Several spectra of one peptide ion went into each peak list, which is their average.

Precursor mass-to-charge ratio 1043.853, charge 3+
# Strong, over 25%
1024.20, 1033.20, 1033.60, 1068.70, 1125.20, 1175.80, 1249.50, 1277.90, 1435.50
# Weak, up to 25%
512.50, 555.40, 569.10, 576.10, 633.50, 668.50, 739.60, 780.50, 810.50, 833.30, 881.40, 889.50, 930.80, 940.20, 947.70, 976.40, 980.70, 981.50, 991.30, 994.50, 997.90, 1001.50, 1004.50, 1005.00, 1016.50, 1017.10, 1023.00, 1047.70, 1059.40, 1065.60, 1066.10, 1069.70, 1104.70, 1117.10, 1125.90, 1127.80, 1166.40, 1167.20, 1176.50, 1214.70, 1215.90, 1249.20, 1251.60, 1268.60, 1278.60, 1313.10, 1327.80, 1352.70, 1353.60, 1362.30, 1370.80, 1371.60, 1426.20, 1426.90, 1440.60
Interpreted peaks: 555.40 is y5, 633.50 is b6, 668.50 is y6, 739.60 is y7, 780.50 is b7, 810.50 is y8, 833.30 is y24 3+, 881.40 is b8, 889.50 is y17 2+, 940.20 is y18 2+, 980.70 is y10, 994.50 is b9, 1005.00 is y19 2+, 1024.20 is y20-H2O 2+, 1033.20 is y20 2+, 1047.70 is b10-H2O, 1065.60 is b10, 1068.70 is y21 2+, 1125.20 is y22 2+, 1127.80 is y11, 1175.80 is y23 2+, 1214.70 is y12, 1249.50 is y24 2+, 1251.60 is b12, 1277.90 is y25 2+, 1313.10 is y26 2+, 1327.80 is y13, 1352.70 is b13, 1353.60 is b13 M+1, 1370.80 is y27 2+, 1426.20 is y28-H2O 2+, 1435.50 is y28 2+
Best match: M(ox)IEDAGFTLAGETGYETLSFGIAAIHTGIK, 99%
Modifications: oxidation on M1
Molecular formula: C140H217N33O46S
Share of listed intensity explained: 67%
Source protein: 2-methoxy-6-polyprenyl-1,4-benzoquinol methylase, mitochondrial (coq5, P87230)

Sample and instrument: Species: Schizosaccharomyces pombe. The data were collected using CID fragmentation. Low-resolution MS/MS; allow 0.5 m/z on fragment masses.